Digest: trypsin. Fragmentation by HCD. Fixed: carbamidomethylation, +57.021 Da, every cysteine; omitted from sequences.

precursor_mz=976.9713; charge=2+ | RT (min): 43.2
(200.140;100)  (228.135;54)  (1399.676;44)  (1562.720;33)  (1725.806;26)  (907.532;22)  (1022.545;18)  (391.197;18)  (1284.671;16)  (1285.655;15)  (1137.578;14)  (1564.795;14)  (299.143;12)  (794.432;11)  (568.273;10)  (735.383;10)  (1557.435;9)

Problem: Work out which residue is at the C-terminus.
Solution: That is arginine (R).

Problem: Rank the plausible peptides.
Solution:
1. NIYYDFDDLLIETYR (almost certain)

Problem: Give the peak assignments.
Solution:
- y4, 568.273
- y6, 794.432
- y7, 907.532
- y8, 1022.545
- y9, 1137.578
- y10, 1284.671
- y11, 1399.676
- y12, 1562.720
- y13, 1725.806
- b2, 228.135
- b3, 391.197
- a2, 200.140

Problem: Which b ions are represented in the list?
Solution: b2 and b3.

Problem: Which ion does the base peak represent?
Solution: m/z 200.140, ion a2, the first 2 residues (NI), charge 1+, minus CO.